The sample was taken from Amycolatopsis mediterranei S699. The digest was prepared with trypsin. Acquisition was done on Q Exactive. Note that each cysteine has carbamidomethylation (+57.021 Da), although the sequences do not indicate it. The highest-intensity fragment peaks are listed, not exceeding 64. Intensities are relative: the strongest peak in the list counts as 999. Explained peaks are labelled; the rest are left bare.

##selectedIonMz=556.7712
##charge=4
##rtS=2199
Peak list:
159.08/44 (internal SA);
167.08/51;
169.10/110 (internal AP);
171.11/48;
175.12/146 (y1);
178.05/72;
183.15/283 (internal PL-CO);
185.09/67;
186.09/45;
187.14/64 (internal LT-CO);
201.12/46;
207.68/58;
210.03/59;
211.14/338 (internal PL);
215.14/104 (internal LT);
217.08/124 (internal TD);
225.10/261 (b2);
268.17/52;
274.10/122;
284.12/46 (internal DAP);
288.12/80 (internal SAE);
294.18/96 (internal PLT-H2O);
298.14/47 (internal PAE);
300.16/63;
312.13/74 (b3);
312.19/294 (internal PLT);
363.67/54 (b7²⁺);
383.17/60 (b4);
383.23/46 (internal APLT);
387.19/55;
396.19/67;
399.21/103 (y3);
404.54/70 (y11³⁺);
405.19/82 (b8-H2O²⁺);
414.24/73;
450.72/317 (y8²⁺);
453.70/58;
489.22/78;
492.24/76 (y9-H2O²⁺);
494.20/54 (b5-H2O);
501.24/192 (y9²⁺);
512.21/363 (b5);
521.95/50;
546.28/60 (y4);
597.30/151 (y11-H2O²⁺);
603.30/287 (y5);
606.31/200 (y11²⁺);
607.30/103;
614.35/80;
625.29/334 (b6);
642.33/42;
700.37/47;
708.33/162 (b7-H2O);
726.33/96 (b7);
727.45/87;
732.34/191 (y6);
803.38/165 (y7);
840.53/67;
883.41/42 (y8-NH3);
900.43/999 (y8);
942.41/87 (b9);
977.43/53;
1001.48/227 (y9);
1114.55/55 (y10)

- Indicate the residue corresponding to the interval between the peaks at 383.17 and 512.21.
  The spacing comes out at 129.04. That corresponds to glutamate (E), residue mass 129.04.

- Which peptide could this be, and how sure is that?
  SHSAELTTDAPLTPAEGFSHR
Est. probability: 99%